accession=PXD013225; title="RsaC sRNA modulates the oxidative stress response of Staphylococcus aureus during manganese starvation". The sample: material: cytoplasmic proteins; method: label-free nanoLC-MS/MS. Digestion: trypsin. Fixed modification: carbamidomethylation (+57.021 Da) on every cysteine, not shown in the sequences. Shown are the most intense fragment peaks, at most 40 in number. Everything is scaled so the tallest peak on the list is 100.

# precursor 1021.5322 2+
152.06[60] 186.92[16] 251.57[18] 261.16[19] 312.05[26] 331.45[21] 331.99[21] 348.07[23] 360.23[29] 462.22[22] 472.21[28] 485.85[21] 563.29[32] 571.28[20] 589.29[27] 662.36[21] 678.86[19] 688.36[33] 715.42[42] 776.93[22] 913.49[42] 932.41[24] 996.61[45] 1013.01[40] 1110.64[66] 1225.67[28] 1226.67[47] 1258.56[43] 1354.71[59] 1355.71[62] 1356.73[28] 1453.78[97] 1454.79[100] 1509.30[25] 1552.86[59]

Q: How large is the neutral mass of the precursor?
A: 2041.050 Da = 2 × (m/z − 1.00728).

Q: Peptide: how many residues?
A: 19 residues long.

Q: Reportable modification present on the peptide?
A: Yep: deamidation on N2.

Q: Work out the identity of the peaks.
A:
261.16,y(2) +NK
715.42,y(6)
996.61,y(9) +PAI
1110.64,y(10) +N
1225.67,y(11) +D
1354.71,y(12) +E
1453.78,y(13) +V
1552.86,y(14) +V
776.93,y(14)^2
913.49,y(17)^2 +SSV
589.29,b(6)
688.36,b(7) +V
932.41,b(9) +ED
472.21,b(5)-H2O
571.28,b(6)-H2O
1013.01,prec-NH3^2
1355.71,y(12) M+1
1454.79,y(13) M+1

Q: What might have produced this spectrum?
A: TN[+0.9840]SSVVVEDNPAIRGQINK
Match confidence: 98%

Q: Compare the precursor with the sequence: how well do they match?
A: Referenced to the computed m/z of 1021.5293, the error is +2.9 ppm.